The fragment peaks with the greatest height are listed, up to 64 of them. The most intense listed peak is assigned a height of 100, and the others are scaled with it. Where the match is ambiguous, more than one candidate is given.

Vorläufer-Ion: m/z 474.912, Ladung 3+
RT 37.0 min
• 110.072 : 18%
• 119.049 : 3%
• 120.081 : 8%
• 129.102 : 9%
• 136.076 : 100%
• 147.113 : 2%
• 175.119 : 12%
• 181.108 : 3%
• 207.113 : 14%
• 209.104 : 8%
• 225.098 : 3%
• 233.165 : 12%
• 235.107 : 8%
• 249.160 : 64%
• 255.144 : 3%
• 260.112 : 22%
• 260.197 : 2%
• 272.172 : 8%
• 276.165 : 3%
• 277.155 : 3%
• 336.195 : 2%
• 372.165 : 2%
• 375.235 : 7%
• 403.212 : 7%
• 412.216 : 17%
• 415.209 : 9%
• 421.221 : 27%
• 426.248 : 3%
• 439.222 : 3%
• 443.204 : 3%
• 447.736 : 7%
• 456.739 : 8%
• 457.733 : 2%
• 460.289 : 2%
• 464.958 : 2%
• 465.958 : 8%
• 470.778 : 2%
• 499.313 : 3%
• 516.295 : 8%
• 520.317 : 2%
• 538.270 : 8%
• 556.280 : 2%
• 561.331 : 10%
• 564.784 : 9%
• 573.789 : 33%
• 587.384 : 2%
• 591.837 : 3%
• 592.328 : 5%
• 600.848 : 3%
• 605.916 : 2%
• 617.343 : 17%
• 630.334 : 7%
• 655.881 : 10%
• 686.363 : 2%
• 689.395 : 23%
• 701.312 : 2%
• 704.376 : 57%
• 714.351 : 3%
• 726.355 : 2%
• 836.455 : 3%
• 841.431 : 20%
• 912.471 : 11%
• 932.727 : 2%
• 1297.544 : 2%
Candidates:
  YIAYAHSTIMPR | confident
Mods: none
Molecular formula: C65H99N17O17S
Backbone bonds with an ion: 11 of 11
Protein's organism: Homo sapiens
Measured neutral mass: 1421.714 Da
Residues whose order the peaks leave open: none
Assigned peaks:
110.072: imm H
136.076: imm Y
175.119: y(1)
181.108: int. AH-CO
207.113: int. AY-CO
209.104: int. AH
225.098: int. HS
235.107: int. AY
249.160: a(2)
255.144: y(2)-NH3
272.172: y(2)
277.155: b(2)
372.165: int. YAH
403.212: y(3)
412.216: y(7)-H2O++
421.221: y(7)++
443.204: int. AYAH
447.736: y(8)-H2O++
456.739: y(8)++
516.295: y(4)
538.270: y(9)++
564.784: y(10)-H2O++
573.789: y(10)++
617.343: y(5)
630.334: y(11)++
686.363: y(6)-H2O
704.376: y(6)
841.431: y(7)
912.471: y(8)

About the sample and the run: Biological source: Homo sapiens. Fragmentation by HCD.